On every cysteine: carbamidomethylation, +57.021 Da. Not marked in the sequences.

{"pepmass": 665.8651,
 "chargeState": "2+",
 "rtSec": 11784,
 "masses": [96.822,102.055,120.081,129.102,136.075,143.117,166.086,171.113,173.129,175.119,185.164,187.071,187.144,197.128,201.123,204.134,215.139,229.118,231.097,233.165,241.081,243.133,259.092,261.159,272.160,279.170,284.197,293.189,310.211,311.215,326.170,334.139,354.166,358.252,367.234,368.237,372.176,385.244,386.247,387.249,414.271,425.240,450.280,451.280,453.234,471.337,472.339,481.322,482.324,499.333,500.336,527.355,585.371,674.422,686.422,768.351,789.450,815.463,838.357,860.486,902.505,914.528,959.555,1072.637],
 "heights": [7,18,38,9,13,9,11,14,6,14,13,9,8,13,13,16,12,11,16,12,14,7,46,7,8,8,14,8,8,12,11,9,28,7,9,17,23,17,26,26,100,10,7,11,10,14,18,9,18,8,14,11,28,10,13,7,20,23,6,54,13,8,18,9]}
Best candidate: unassigned
Precursor neutral mass: 1329.716 Da

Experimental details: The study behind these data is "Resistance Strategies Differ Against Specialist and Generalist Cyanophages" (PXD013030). Recorded for this sample: organism: Synechococcus; treatment: cyanophage infection. Proteolysis: trypsin. MS/MS on Q Exactive, fragmentation by HCD.